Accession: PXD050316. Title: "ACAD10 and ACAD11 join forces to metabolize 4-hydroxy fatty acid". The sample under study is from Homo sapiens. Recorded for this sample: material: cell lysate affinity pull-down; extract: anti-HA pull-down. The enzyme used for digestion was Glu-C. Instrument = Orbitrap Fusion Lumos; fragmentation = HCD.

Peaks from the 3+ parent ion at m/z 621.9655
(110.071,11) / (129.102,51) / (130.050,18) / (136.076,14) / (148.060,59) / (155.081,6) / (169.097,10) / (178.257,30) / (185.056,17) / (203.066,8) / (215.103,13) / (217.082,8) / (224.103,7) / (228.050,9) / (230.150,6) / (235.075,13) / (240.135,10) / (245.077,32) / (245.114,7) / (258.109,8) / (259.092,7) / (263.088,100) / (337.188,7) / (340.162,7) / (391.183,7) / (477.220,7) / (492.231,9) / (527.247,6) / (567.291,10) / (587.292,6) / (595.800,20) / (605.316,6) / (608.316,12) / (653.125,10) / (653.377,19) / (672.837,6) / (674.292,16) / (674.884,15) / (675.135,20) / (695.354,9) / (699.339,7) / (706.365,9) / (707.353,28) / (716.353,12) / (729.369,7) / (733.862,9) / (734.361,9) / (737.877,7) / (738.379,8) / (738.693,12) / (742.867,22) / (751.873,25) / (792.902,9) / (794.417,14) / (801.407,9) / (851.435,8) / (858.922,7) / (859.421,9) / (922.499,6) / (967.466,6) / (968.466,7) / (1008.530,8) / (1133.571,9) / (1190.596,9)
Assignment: NDKHLSVGPGQGPGSAVDE (prob. 0.99)
Mods: none
Chemical formula: C77H122N24O30
Monoisotopic mass: 1862.8759 Da
Intensity explained: 53%
Bond coverage: 11 of 18
From protein: NHS-like protein 3 (NHSL3, Q9P206)
Position in protein: 26-44
Organism: Homo sapiens
Neutral mass: 1862.875 Da
Order taken from the database: N1-L5, P9-Q11, P13-G14
Ion assignments:
(110.071,11) <immonium H> / (129.102,51) <?> / (130.050,18) <y1-H2O> / (136.076,14) <?> / (148.060,59) <y1> / (155.081,6) <internal GP> / (169.097,10) <?> / (178.257,30) <?> / (185.056,17) <?> / (203.066,8) <?> / (215.103,13) <internal VD> / (217.082,8) <?> / (224.103,7) <?> / (228.050,9) <?> / (230.150,6) <?> / (235.075,13) <?> / (240.135,10) <?> / (245.077,32) <y2-H2O> / (245.114,7) <?> / (258.109,8) <?> / (259.092,7) <?> / (263.088,100) <y2> / (337.188,7) <?> / (340.162,7) <b3-H2O> / (391.183,7) <?> / (477.220,7) <b4-H2O> / (492.231,9) <?> / (527.247,6) <internal PGSAVD> / (567.291,10) <b11^2+> / (587.292,6) <b12-NH3^2+> / (595.800,20) <b12^2+> / (605.316,6) <?> / (608.316,12) <b5> / (653.125,10) <?> / (653.377,19) <?> / (672.837,6) <b14^2+> / (674.292,16) <?> / (674.884,15) <?> / (675.135,20) <?> / (695.354,9) <b6> / (699.339,7) <?> / (706.365,9) <?> / (707.353,28) <b15-H2O^2+> / (716.353,12) <b15^2+> / (729.369,7) <?> / (733.862,9) <?> / (734.361,9) <?> / (737.877,7) <?> / (738.379,8) <?> / (738.693,12) <?> / (742.867,22) <b16-H2O^2+> / (751.873,25) <b16^2+> / (792.902,9) <?> / (794.417,14) <b7> / (801.407,9) <b17^2+> / (851.435,8) <b8> / (858.922,7) <b18^2+> / (859.421,9) <b18^2+ isotope> / (922.499,6) <?> / (967.466,6) <?> / (968.466,7) <?> / (1008.530,8) <?> / (1133.571,9) <b11> / (1190.596,9) <b12>